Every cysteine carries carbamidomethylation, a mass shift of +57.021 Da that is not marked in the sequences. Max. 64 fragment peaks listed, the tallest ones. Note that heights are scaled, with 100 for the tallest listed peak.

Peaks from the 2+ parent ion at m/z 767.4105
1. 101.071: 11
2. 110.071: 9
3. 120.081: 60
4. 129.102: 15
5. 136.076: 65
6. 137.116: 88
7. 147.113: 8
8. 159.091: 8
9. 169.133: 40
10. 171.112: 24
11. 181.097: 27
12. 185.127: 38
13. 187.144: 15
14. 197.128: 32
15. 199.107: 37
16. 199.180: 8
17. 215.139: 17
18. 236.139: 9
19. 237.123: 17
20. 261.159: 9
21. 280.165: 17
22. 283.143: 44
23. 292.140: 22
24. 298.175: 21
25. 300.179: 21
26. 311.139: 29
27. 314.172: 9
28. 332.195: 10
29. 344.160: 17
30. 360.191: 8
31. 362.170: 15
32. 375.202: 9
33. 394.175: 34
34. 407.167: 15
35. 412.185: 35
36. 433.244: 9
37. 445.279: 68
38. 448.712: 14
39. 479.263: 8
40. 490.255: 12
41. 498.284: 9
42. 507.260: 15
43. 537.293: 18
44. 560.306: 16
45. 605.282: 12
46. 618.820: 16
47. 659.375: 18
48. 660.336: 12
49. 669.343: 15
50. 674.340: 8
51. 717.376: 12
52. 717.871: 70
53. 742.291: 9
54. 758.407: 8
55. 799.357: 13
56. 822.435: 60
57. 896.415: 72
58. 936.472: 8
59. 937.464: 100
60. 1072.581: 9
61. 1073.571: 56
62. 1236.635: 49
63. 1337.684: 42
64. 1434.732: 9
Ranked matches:
1) VPTYK(+8)DYVDLFR(+10) [99%]
PTMs: a heavy SILAC label on K5 and a heavy SILAC label on R12 | Monoisotopic mass: 1532.7994 Da | Error: +4.6 ppm | Share of listed intensity explained: 61% | Backbone bonds with an ion: 11 of 11 | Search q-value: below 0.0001 | From protein: DNA-dependent protein kinase catalytic subunit (PRKDC, P78527) | Position in protein: 521-532 | Taxon: Homo sapiens | Observed mass: 1532.806 Da | Order not fixed by the main ion series: none
Peak annotations:
- 185.127: y1
- 332.195: y2
- 445.279: y3
- 560.306: y4
- 659.375: y5
- 822.435: y6
- 937.464: y7
- 1073.571: y8
- 537.293: y8++
- 1236.635: y9
- 618.820: y9++
- 1337.684: y10
- 669.343: y10++
- 1434.732: y11
- 717.871: y11++
- 197.128: b2
- 298.175: b3
- 660.336: y10-H2O++
- 280.165: b3-H2O
- 169.133: a2
- 758.407: p-H2O++
- 171.112: internal PT-CO
- 181.097: internal PT-H2O
- 199.107: internal PT
- 261.159: internal LF
- 300.179: internal YK(+8)
- 344.160: internal PTY-H2O
- 362.170: internal PTY
- 120.081: imm(F)
- 136.076: imm(Y)

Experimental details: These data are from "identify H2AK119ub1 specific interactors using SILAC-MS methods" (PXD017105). Material from Homo sapiens was analysed. Recorded for this sample: strain: HEK293T; material: nuclear extract pull-down; extract: mononucleosome pull-down, in-gel digest; bait: H2AK119ub1 mononucleosome and unmodified H2A mononucleosome mixed. The proteins were cleaved with trypsin. Run on Q Exactive, fragmented with HCD.